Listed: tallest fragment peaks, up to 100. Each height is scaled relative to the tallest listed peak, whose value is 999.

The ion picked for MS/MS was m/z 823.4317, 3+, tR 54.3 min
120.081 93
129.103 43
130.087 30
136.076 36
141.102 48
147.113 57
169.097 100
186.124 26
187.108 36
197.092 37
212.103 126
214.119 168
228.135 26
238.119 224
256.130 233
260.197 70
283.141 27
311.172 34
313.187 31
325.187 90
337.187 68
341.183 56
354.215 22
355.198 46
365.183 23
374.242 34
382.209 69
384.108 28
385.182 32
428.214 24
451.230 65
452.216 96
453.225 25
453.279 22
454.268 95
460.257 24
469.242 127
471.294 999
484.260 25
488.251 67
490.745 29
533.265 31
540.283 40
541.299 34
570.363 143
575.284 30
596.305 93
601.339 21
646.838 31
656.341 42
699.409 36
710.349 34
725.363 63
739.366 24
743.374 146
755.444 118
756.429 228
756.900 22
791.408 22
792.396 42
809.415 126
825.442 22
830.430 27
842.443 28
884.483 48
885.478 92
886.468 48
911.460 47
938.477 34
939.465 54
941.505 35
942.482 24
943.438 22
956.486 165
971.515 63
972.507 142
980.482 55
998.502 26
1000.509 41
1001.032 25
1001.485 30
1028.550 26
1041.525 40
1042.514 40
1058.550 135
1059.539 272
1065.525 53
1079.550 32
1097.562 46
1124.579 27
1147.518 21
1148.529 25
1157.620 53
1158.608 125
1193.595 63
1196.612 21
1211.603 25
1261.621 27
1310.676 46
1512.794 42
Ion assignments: imm(F) = 120.081; y1-18 = 129.103; y1-17 = 130.087; internal PA-28 = 141.102; y1 = 147.113; internal PA = 169.097; a2 = 186.124; internal SV = 187.108; b2-17 = 197.092; internal NP = 212.103; b2 = 214.119; internal NL = 228.135; internal PAS-18 = 238.119; internal PAS = 256.130; y2 = 260.197; internal NPA = 283.141; b3 = 311.172; internal PNL = 325.187; internal PSGV = 341.183; a4 = 354.215; internal PASV = 355.198; b4-17 = 365.183; y3 = 374.242; b4 = 382.209; b5-18 = 451.230; b5-17 = 452.216; y4-17 = 454.268; b5 = 469.242; y4 = 471.294; internal PSGVF = 488.251; internal PASVVS = 541.299; y5 = 570.363; y6 = 699.409; b8 = 710.349; y7 = 756.429; y15^2 = 756.900; b9-18 = 791.408; b9-17 = 792.396; b9 = 809.415; y16^2 = 830.430; y8 = 885.478; b10-18 = 938.477; b10-17 = 939.465; b10 = 956.486; y9 = 972.507; y20^2 = 1000.509; y10-18 = 1041.525; y10-17 = 1042.514; y10 = 1059.539; y22^2 = 1079.550; b12 = 1124.579; y11 = 1158.608; b13-18 = 1193.595; b13 = 1211.603; b14 = 1310.676; y15 = 1512.794
Best match: VNPASPSGVFPASVVSSEGQ[Deamidated]VPNLK, 0.99
Mods: deamidation on Q20
Chemical formula: C109H174N28O37
Mass error: +5.6 ppm
Share of listed intensity explained: 73%
Species: Homo sapiens
Observed mass: 2467.273 Da
Order not shown by the fragments: V1-N2, P6-G8, P11-A12

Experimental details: Biological source: Homo sapiens. The digesting enzyme was trypsin. Fragmentation type: HCD.